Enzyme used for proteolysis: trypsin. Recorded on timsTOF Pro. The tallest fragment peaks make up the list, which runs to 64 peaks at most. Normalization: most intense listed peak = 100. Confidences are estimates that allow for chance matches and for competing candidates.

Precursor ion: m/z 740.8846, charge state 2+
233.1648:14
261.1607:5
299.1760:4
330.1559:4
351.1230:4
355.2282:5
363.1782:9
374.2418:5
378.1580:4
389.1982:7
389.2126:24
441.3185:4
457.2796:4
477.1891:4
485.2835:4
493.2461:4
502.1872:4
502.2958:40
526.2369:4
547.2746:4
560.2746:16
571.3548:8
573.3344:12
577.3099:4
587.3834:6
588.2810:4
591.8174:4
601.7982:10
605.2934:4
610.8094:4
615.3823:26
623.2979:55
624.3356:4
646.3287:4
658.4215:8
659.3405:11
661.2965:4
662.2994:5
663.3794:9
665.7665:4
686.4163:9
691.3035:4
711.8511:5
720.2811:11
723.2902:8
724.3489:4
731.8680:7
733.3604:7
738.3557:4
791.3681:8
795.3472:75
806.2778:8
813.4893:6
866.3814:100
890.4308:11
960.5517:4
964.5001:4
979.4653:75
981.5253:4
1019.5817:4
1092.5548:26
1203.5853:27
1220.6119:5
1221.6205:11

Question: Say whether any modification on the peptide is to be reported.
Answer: No modification to report.

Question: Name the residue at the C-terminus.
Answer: Lysine [K].

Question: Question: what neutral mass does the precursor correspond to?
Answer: Take the m/z, subtract 1.00728, multiply what remains by 2, and you get 1479.755 Da.

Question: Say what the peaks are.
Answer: 363.1782 y3 +SEK, 526.2369 y4 +Y, 623.2979 y5 +P, 795.3472 y7 +GD, 866.3814 y8 +A, 979.4653 y9 +L, 1092.5548 y10 +L, 1220.6119 y11 +Q, 610.8094 y11^2+, 261.1607 b2 +FL, 389.2126 b3 +Q, 502.2958 b4 +L, 615.3823 b5 +L, 686.4163 b6 +A, 605.2934 y5-H2O, 1203.5853 y11-NH3, 601.7982 y11-H2O^2+, 485.2835 b4-NH3, 233.1648 a2, 587.3834 a5, 658.4215 a6, 731.8680 p-H2O^2+

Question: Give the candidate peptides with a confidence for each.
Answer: FLQLLAGDPYSEK
Probability: 0.99